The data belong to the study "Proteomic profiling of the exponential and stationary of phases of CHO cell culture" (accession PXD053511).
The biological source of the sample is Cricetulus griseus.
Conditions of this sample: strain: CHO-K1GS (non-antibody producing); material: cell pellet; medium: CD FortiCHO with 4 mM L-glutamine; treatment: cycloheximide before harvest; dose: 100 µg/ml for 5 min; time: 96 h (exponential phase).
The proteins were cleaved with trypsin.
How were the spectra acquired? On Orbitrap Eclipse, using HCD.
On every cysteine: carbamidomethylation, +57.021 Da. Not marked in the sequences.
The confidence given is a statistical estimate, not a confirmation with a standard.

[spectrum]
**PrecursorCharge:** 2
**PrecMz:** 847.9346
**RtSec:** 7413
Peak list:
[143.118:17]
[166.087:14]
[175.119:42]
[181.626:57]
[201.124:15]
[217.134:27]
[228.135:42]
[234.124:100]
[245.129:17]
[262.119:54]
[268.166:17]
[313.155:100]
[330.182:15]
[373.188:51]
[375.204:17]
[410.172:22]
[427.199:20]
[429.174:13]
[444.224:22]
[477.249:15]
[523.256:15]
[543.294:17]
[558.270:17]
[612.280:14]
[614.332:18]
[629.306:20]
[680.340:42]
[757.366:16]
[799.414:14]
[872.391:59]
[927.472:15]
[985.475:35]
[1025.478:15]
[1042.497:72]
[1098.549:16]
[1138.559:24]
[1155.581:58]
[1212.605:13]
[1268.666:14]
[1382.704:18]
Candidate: GLPFQANAQDIINFF
Est. probability: 99%
Modifications: none
Theoretical neutral mass: 1693.8464 Da
Mass error: +4.9 ppm
Matched intensity: 51%
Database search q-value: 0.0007
Specificity: one end was not made by the enzyme
Residues whose order the peaks leave open: G1-P3, F4-Q5, N7-A8
Assigned peaks:
313.16: y2+
1042.50: b10+
1155.58: b11+
373.19: PFQ internal
1138.56: b11-NH3+
444.22: PFQA internal
410.17: y3-NH3+
427.20: y3+
629.31: PFQANA internal
1382.70: b13+
614.33: b6+
268.17: b3+
375.20: INF internal
143.12: a2+
543.29: b5+
558.27: PFQAN internal
1025.48: b10-NH3+
927.47: b9+
523.26: y4-NH3+
1268.67: b12+
166.09: y1+
799.41: b8+
429.17: NAQD internal